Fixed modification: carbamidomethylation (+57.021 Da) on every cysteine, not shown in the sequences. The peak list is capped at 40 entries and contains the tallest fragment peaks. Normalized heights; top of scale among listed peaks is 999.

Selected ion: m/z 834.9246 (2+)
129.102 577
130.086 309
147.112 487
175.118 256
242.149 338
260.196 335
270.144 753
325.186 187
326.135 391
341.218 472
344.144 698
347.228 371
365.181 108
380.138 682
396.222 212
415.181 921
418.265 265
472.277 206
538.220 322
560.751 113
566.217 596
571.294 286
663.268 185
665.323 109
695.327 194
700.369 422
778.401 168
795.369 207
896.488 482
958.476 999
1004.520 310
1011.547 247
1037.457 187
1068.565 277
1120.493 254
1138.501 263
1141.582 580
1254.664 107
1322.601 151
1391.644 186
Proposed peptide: [+42.0106]-ATEALHENETLASLK
Assignment confidence: almost certain, 99%
Runners-up: none
Molecular formula: C71H117N19O27
Error: -1.2 ppm
Intensity explained: 49%
Cleavages seen: 11 of 14
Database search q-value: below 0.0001
Species: Macaca mulatta
Order not shown by the fragments: T2-E3, E7-E9
Matched peaks:
b4 415.181
b3 344.144
y10 1141.582
y1-H2O 129.102
y1 147.112
b3-H2O 326.135
y3 347.228
y2 260.196
y9 1004.520
y1-NH3 130.086
y10++ 571.294
y4 418.265
b10 1138.501
b10-H2O 1120.493
b9 1037.457
b13-H2O 1391.644
y14++ 778.401
b10-H2O++ 560.751
b6 665.323
y11 1254.664

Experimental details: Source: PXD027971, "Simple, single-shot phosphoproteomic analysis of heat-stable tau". The study's record names Macaca mulatta and Rattus norvegicus. Sample details: material: dorsolateral prefrontal cortex; time: 19.5 years of age; age group: aged, low tau phosphorylation; extract: heat-stable fraction, total lysate (unenriched). The protease used was trypsin. The measurements were made on Q Exactive.